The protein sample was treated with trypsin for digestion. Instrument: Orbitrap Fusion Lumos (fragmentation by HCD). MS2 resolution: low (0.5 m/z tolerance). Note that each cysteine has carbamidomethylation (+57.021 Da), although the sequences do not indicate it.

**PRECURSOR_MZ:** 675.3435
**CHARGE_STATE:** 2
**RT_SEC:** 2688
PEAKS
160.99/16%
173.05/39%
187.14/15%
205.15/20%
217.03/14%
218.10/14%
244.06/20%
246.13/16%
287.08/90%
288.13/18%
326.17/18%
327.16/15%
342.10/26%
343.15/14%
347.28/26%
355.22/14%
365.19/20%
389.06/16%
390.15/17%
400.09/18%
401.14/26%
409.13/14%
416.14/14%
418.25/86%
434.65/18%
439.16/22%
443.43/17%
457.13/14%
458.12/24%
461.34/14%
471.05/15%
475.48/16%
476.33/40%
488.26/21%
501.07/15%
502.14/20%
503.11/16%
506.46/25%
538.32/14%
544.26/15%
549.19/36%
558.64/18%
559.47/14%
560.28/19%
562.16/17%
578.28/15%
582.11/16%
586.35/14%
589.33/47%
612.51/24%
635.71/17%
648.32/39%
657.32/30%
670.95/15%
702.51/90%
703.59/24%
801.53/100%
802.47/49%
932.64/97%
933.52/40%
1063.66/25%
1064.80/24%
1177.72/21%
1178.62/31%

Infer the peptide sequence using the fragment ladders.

Precursor neutral mass is 1348.672 Da (m/z 675.3435, charge state 2+).

y series, read from the C-terminus, starting from water plus a proton (19.018):
y2 246.13: +227.11 = perhaps A + R, or K/Q + V, or L/I + N (order unknown)
y3 347.28: +101.15 = T
y4 476.33: +129.05 = E
y5 589.33: +113.00 = L/I
y6 702.51: +113.18 = L/I
y7 801.53: +99.02 = V
y8 932.64: +131.11 = M
y9 1063.66: +131.02 = M
y10 1177.72: +114.06 = N
Gap between the last y ion and the whole peptide (MH+): 171.96 = perhaps A + T, or D + G (order unknown)

b series from the N-terminal end, starting value H+ (1.007):
b(n) 173.05: +172.04 = perhaps A + T, or D + G (order unknown)
b(n) 287.08: +114.03 = N
b(n) 418.25: +131.17 = M
b(n) 549.19: +130.94 = M
b(n) 648.32: +99.13 = V

Sequence with mass gaps: <172.04>NMMVLLET<227.11>. Each L may be isoleucine.

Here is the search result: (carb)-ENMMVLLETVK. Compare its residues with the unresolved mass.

Gap 172.04 -> (carb)-E (172.048)
Gap 227.11 -> VK (227.163)
Whole peptide: calculated 1348.673 Da, measured 1348.672.

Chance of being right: 90%
Annotation:
ion	m/z
y7	801.53
y8	932.64
y6	702.51
b2	287.08
b3	418.25
y7 isotope	802.47
y5	589.33
y8 isotope	933.52
y4	476.33
b5	648.32
b1	173.05
b4	549.19
y3	347.28
b3-NH3	401.14
y9	1063.66
y6 isotope	703.59
y10	1177.72
b3-H2O	400.09
a3	390.15
y2	246.13